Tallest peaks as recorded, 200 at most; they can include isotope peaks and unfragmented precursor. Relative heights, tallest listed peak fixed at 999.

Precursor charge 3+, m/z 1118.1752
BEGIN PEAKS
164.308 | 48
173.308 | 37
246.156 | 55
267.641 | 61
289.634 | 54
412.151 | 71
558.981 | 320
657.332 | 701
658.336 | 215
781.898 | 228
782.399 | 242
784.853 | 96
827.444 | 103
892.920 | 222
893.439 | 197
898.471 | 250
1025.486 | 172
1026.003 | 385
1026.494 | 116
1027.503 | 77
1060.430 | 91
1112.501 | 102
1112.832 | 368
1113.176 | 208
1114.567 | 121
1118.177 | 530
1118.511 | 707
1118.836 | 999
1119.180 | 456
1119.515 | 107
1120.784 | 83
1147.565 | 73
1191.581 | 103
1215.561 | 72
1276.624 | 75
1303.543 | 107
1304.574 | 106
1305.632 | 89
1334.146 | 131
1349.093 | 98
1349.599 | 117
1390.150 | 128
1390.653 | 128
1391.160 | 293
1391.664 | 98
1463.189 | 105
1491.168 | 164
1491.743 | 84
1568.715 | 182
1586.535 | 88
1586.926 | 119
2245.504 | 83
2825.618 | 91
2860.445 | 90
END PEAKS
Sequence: GGGSGGGGSGGGGGGGSSRPPAPQENTTSEAGLPQGEAR (60%)
Measured neutral mass: 3351.504 Da
Peak labels: y2 at 246.156, y6 at 657.332, y8 at 827.444, y9 at 898.471, y11 at 1114.567, y17 2+ at 892.920, y20 2+ at 1025.486, y30 2+ at 1390.150, b19 at 1303.543, b22 2+ at 784.853, b7-H2O at 412.151, precursor-NH3 3+ at 1112.501, precursor 3+ at 1118.177, y6 13C at 658.336, precursor-NH3 3+ 13C at 1112.832, precursor-NH3 3+ 13C2 at 1113.176, precursor 3+ 13C at 1118.511, precursor 3+ 13C2 at 1118.836, precursor 3+ 13C3 at 1119.180, y30 2+ 13C at 1390.653, y30 2+ 13C2 at 1391.160, y30 2+ 13C3 at 1391.664

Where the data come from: organism=Homo sapiens. Peptide fragmentation: HCD.